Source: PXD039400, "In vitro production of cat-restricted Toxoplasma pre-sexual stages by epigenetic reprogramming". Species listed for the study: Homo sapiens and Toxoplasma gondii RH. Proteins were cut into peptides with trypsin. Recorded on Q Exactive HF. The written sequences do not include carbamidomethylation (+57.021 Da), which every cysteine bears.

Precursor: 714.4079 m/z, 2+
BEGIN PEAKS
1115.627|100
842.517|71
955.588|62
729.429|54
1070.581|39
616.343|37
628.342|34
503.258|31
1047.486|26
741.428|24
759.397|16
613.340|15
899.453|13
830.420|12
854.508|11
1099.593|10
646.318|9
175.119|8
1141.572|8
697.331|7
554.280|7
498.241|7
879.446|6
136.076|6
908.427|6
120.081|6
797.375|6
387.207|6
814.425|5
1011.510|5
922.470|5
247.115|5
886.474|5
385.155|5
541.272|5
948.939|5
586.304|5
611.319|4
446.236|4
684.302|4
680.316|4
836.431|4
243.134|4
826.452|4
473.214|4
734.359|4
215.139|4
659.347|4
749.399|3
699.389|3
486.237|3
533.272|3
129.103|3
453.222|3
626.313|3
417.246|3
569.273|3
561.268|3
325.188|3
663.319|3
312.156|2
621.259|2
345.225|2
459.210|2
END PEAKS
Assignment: LAQCLLLLGGVDR (very strong, 99%)
Modifications: only the fixed ones | Formula: C62H110N18O18S | Calculated monoisotopic mass: 1426.7966 Da | Precursor error: +3.2 ppm | Backbone bonds with an ion: 8 of 12 | Source protein: TPR domain-containing protein (BN1205_079020, B6KAM8) | Location: 584-596 | Protein's organism: Toxoplasma gondii | Neutral mass: 1426.801 Da | Order taken from the database: L1-Q3, G10-D12
Peak labels: y10 = 1115.627, y8 = 842.517, y9 = 955.588, y7 = 729.429, y6 = 616.343, y5 = 503.258, y11-H2O++ = 613.340, y1 = 175.119, internal CLL = 387.207, b5 = 586.304, y4 = 446.236, b4 = 473.214, b6 = 699.389, y5-NH3 = 486.237, b5-NH3 = 569.273